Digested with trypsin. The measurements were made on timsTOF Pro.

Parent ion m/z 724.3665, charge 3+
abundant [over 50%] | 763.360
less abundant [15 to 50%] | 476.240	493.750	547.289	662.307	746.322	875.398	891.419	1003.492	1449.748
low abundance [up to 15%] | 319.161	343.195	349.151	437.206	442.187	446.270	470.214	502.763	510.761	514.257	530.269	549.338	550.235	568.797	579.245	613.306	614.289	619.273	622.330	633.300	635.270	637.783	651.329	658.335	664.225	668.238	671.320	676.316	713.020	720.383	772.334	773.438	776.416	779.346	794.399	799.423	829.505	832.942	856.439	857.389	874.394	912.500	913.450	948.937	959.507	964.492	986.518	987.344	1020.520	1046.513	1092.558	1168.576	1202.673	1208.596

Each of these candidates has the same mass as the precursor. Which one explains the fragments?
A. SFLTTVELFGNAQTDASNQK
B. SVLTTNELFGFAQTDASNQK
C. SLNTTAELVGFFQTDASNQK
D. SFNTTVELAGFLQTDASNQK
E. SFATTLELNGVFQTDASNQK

Candidate D.

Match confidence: 0.90
Labelled peaks: 349.151 -> b3 | 437.206 -> y8-H2O++ | 476.240 -> y4 | 493.750 -> y9-H2O++ | 502.763 -> y9++ | 547.289 -> y5 | 633.300 -> b6-NH3 | 662.307 -> y6 | 746.322 -> y7-NH3 | 763.360 -> y7 | 779.346 -> b7 | 874.394 -> y8-NH3 | 875.398 -> b8-NH3 | 891.419 -> y8 | 1003.492 -> b10-NH3 | 1020.520 -> b10 | 1208.596 -> y11